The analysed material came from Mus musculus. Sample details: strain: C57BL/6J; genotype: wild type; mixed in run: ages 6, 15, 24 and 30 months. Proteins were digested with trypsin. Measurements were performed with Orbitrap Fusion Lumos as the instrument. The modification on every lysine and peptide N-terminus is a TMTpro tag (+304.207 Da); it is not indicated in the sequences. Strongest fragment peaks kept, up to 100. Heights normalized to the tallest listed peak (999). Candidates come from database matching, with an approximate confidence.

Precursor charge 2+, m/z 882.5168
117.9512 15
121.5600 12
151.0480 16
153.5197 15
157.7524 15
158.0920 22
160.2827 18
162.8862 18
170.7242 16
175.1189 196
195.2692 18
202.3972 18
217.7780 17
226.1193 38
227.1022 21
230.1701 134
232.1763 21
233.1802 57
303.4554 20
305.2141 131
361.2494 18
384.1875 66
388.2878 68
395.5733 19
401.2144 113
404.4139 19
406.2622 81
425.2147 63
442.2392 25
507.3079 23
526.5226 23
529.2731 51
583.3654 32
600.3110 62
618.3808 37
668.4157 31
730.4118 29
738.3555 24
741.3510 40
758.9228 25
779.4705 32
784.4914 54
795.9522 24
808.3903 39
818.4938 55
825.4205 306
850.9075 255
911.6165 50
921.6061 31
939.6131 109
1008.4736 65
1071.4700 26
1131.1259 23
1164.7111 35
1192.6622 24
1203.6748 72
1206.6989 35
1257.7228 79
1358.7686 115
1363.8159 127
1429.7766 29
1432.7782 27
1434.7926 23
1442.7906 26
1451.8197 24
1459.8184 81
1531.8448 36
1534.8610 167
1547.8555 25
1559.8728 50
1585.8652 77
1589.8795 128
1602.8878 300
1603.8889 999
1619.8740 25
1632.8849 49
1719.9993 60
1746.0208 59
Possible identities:
1. TTKPQAQPER, high
Molecular formula: C64[13C]14H132N18[15N]4O23
Mass error: +0.2 ppm
Matched intensity: 31%
Protein: Ferrochelatase, mitochondrial (Fech, P22315)
Residues whose order the peaks leave open: P4-Q5, P8-E9
Labelled peaks:
158.0920	y1-NH3
175.1189	y1
305.2141	tag ion
384.1875	y3-NH3
401.2144	y3
406.2622	b1
425.2147	internal-PQAQ
507.3079	b2
529.2731	y4
600.3110	y5
618.3808	b6++
808.3903	y7-NH3
825.4205	y7
911.6165	a3
921.6061	b3-H2O
939.6131	b3
1257.7228	y8
1358.7686	y9
1363.8159	b7